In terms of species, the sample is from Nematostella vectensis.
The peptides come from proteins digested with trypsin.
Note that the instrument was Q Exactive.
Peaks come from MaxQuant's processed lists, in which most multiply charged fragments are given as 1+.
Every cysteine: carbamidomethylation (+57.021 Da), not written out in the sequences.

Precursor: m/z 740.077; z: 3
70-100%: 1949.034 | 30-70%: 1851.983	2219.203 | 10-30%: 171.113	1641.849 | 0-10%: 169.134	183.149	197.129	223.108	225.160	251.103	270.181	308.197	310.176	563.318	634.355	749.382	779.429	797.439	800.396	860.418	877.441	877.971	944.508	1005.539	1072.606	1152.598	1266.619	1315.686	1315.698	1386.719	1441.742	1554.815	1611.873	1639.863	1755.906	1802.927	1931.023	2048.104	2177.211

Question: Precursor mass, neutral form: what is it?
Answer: From (m/z − 1.00728) × 3 we get 2217.209 Da.

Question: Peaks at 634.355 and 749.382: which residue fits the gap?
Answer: A difference of 115.027 is observed; it matches aspartate (D), residue mass 115.027.

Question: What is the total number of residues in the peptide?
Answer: The peptide is 21 residues long.

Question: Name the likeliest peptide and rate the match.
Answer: AVVPPISLSTTFKQDAPGVYK (99%)

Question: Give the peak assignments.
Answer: 169.134 is VP-CO internal, 171.113 is b2, 197.129 is VP internal, 270.181 is b3, 308.197 is PPI internal, 310.176 is y2, 563.318 is y5, 634.355 is y6, 749.382 is y7, 860.418 is y8-NH3, 877.441 is y8, 877.971 is y16^2+, 1005.539 is y9, 1152.598 is y10, 1441.742 is y13, 1554.815 is y14, 1641.849 is y15, 1851.983 is y17, 1931.023 is y18-H2O, 1949.034 is y18, 2048.104 is y19

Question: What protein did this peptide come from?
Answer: cystathionine gamma-lyase (NEMVEDRAFT_v1g184363, A7S143), residues 33 to 53.

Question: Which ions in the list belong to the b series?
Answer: b2 and b3.

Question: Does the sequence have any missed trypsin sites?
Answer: 1 skipped, after K13.

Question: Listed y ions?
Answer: y2, y5, y6, y7, y8, y9, y10, y13, y14, y15, y16, y17, y18 and y19.